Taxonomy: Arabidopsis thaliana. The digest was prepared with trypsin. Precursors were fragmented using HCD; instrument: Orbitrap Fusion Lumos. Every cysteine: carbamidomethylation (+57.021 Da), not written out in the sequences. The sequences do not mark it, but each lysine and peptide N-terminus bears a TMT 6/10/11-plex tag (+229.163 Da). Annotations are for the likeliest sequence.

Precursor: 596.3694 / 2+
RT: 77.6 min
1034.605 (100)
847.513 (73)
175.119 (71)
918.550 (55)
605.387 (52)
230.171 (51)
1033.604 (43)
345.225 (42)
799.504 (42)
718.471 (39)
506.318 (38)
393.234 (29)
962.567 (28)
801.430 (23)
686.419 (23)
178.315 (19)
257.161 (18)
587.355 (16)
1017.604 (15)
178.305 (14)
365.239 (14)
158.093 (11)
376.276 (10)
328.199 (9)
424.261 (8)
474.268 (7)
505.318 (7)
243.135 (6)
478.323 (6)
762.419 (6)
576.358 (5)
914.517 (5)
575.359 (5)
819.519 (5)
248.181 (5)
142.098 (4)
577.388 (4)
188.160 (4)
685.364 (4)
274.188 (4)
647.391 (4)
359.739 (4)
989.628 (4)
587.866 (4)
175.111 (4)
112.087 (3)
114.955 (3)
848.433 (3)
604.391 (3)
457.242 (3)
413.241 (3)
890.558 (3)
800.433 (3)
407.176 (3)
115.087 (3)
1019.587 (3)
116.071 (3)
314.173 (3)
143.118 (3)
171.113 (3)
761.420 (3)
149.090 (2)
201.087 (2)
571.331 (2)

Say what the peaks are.
175.119  y1 +R
274.188  y2 +V
345.225  y3 +A
474.268  y4 +E
587.355  y5 +L
686.419  y6 +V
799.504  y7 +L
393.234  b1 +Y
506.318  b2 +L
605.387  b3 +V
718.471  b4 +L
847.513  b5 +E
918.550  b6 +A
158.093  y1-17
257.161  y2-17
328.199  y3-17
457.242  y4-17
365.239  a1
478.323  a2
577.388  a3
819.519  a5
890.558  a6
143.118  int(AV-28)
171.113  int(AV)
201.087  int(EA)
243.135  int(LE)
314.173  int(LEA)
413.241  int(VLEA)
112.087  imm. R-17
230.171  cleaved tag

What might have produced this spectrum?
1. YLVLEAVR: 99%
Probable co-eluting peptide: VAGASADILDAAEK (3+, m/z 597.01): y1 376.276, y2 505.318, y3 576.358, y4 647.391, y5 762.419, b7 801.430, b8 914.517